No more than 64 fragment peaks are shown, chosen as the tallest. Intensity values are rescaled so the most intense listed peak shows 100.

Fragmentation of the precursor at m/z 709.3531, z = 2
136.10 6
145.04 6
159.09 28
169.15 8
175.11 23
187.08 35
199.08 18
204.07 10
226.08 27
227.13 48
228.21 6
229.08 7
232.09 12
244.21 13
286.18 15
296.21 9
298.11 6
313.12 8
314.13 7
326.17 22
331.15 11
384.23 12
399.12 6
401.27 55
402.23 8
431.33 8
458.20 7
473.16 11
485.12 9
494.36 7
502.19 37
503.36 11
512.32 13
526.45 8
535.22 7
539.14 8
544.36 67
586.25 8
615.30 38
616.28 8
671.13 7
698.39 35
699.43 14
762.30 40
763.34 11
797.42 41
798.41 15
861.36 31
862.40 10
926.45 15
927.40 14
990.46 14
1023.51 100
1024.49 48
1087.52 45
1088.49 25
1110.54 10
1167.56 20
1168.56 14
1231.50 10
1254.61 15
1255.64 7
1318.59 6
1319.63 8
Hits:
  VSGSPEVM(ox)LTPER: 0.99
Modified residues: oxidation on M8
Formula: C59H100N16O22S
Monoisotopic mass: 1416.6919 Da
Share of listed intensity explained: 51%
Backbone bonds with an ion: 11 of 12
Residues the ladder does not order: P11-E12
Assigned peaks:
a2 159.09
b2-H2O 169.15
y1 175.11
b2 187.08
b3-H2O 226.08
b3 244.21
y2-H2O 286.18
b4-H2O 313.12
b4 331.15
y3-NH3 384.23
y3 401.27
y3 iso1 402.23
y7++ 431.33
y4-NH3 485.12
y4 502.19
y4 iso1 503.36
y9-H2O++ 535.22
b6-H2O 539.14
y9++ 544.36
y5 615.30
y6 762.30
y6 iso1 763.34
y7 861.36
y7 iso1 862.40
y8 990.46
y9 1087.52
y9 iso1 1088.49
y11 1231.50
y12 1318.59

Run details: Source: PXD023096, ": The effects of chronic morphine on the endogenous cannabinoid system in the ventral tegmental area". Organism of origin: Rattus norvegicus. MS/MS acquired on Orbitrap Fusion Lumos. Fragment m/z values are accurate only to about 0.5.